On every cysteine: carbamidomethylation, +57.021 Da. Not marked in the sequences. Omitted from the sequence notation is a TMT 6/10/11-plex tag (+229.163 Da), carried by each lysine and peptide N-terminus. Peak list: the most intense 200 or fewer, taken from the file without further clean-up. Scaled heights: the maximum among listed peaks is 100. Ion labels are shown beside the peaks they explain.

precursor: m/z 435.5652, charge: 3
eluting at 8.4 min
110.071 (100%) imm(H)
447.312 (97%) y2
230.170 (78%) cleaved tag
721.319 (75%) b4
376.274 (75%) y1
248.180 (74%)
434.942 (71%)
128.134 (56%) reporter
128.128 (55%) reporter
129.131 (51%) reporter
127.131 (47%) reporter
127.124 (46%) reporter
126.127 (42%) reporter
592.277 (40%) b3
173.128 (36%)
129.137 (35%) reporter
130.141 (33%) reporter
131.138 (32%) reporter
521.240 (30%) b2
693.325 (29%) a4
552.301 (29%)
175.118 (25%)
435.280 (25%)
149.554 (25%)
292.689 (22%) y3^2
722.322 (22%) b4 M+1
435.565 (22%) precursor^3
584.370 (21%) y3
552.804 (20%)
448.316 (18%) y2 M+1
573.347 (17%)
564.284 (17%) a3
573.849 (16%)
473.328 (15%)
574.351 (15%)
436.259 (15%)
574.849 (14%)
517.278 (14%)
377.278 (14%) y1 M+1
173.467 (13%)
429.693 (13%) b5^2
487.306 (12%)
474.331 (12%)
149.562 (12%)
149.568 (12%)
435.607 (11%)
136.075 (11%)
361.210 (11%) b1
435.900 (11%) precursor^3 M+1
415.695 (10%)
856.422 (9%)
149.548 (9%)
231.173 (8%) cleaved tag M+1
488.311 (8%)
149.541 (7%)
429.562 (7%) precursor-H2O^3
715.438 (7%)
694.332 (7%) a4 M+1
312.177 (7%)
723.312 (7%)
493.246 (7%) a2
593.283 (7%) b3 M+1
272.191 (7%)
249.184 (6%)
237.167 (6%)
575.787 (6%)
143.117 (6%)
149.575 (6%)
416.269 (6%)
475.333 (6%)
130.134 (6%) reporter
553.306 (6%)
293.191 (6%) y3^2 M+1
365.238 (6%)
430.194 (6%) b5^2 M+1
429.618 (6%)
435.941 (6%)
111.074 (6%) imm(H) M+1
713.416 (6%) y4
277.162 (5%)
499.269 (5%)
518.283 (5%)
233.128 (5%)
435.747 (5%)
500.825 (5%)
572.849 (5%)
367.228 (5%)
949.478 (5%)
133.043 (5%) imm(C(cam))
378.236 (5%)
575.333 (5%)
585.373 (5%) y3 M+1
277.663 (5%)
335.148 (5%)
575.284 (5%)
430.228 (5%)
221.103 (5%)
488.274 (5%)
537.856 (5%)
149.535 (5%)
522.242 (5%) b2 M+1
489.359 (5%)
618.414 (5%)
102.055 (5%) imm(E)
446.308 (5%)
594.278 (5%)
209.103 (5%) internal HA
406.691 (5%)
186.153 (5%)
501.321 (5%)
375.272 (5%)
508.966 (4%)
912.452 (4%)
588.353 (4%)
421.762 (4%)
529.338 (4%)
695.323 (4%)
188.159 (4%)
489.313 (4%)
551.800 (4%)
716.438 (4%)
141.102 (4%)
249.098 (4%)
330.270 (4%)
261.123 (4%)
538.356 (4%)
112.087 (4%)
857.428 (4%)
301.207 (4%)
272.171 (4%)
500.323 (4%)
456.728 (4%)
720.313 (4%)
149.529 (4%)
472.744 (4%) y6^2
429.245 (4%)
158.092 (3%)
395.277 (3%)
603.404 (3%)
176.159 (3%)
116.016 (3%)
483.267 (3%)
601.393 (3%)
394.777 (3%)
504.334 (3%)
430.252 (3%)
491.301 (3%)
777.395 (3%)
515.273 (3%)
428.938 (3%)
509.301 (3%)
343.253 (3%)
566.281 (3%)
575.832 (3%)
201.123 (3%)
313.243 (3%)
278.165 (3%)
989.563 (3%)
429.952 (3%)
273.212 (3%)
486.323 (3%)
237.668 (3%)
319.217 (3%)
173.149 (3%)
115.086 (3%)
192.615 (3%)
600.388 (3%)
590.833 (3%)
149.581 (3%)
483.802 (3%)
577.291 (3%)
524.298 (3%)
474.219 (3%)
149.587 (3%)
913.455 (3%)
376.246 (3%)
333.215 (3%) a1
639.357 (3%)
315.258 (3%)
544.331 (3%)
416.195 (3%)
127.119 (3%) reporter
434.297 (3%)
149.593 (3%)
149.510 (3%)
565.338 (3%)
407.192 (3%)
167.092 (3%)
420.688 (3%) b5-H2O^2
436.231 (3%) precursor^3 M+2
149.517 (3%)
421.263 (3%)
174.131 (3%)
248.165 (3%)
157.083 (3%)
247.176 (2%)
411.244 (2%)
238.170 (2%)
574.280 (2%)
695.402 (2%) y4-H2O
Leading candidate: MCAEHAK
Estimated probability: 99%
Elemental formula: C49[13C]8H95N13[15N]2O15S2 | Mass error: -3.4 ppm | Share of listed intensity explained: 54% | Bonds covered: 6 of 6 | Species: Chaetomium thermophilum | Order not fixed by the main ion series: none

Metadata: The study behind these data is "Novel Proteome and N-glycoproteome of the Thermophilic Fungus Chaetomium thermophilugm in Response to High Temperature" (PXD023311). Sample origin: Thermochaetoides thermophila. Sample conditions: strain: CGMCC 3.17990; material: mycelium; medium: CCM medium; time: 3 days growth; temperature: 30, 50 and 55 °C mixed in one TMT set; fraction: 18. Digestion: trypsin. For these measurements the instrument was Q Exactive Plus and fragmentation was done by HCD.